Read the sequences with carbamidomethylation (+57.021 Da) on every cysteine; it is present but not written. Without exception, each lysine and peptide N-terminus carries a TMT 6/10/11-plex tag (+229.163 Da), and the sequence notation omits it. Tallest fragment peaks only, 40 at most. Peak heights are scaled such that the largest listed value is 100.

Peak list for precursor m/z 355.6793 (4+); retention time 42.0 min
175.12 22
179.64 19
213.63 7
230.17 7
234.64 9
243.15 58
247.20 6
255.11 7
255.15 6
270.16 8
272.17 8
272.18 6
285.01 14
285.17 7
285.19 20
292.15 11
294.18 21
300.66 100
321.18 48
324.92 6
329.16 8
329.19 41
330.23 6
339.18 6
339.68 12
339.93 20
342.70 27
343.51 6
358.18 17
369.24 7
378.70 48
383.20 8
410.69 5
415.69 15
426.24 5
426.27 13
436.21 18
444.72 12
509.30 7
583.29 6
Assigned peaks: 175.12 -> y1, 272.17 -> y2, 329.19 -> y3, 243.15 -> y4^2+, 300.66 -> y5^2+, 358.18 -> y6^2+, 415.69 -> y7^2+, 410.69 -> b5^2+, 255.15 -> y2-NH3, 234.64 -> y4-NH3^2+, 583.29 -> y5-NH3, 292.15 -> y5-NH3^2+, 426.27 -> b2-NH3, 339.68 -> prec-CH4SO^4+, 329.16 -> int(DRG), 230.17 -> whole tag
Candidate: RGM[Oxidation]DDDRGPR
Match probability: 99%
Elemental formula: C52[13C]4H95N20[15N]O20S; Calculated mass: 1418.6888 Da; Mass error: -0.5 ppm; Share of listed intensity explained: 50%; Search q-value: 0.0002; Protein's organism: Homo sapiens; Residues the ladder does not order: R1-M3

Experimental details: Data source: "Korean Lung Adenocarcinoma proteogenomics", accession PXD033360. Organism(s): Homo sapiens. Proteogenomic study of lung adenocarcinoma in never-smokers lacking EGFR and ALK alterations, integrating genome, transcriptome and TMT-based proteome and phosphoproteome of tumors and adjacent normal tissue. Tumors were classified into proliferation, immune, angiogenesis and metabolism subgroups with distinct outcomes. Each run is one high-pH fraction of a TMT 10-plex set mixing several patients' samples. Enzyme used for proteolysis: trypsin. Note that the data were acquired on Q Exactive with HCD fragmentation.